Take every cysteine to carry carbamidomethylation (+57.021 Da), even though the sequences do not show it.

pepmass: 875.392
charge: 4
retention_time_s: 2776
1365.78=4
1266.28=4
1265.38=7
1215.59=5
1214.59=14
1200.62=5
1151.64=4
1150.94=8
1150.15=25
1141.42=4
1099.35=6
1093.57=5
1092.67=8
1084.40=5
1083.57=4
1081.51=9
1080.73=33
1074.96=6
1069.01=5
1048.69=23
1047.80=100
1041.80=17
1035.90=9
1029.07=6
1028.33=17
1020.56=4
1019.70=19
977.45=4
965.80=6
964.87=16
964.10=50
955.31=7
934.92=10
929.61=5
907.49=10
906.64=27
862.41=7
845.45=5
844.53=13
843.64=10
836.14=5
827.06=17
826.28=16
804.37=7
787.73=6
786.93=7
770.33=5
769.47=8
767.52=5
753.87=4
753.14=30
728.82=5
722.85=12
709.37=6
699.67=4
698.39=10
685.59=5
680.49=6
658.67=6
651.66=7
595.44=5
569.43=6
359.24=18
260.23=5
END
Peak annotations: 260.23 = b2 | 359.24 = b3 | 569.43 = b5 | 680.49 = b6-H2O | 698.39 = b6 | 709.37 = y12(2+) | 722.85 = b13(2+) or y18-H2O(3+) | 753.14 = y13(2+) | 769.47 = b7 | 770.33 = b7 iso1 | 786.93 = b14(2+) | 826.28 = y14(2+) | 844.53 = b15(2+) | 906.64 = y15(2+) | 964.10 = y16(2+) | 1028.33 = y17(2+) | 1041.80 = b18(2+) or y27-H2O(3+) | 1047.80 = y27(3+) | 1080.73 = y28(3+) | 1092.67 = y18(2+) | 1150.15 = y19(2+) | 1200.62 = b11 | 1214.59 = y20(2+) | 1365.78 = y23(2+)
Match: MKVPLEANSTEDEQDCFSDNTHNAHFYNGK
Est. probability: 99%
Chemical formula: C147H216N42O54S2
Theoretical neutral mass: 3497.4888 Da
Intensity explained: 61%
Cleavages seen: 14 of 29
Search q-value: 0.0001
Neutral mass: 3497.539 Da
Order not fixed by the main ion series: M1-K2, P4-L5, N8-T10, D19-K30

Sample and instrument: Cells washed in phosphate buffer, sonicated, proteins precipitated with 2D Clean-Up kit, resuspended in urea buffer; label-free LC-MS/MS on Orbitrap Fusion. Experimental condition: organism: Azotobacter chroococcum; strain: NCIMB 8003; material: cells. Protease for the digest: trypsin. Recorded with CID fragmentation (instrument: Orbitrap Fusion). Low-resolution MS/MS; allow 0.5 m/z on fragment masses.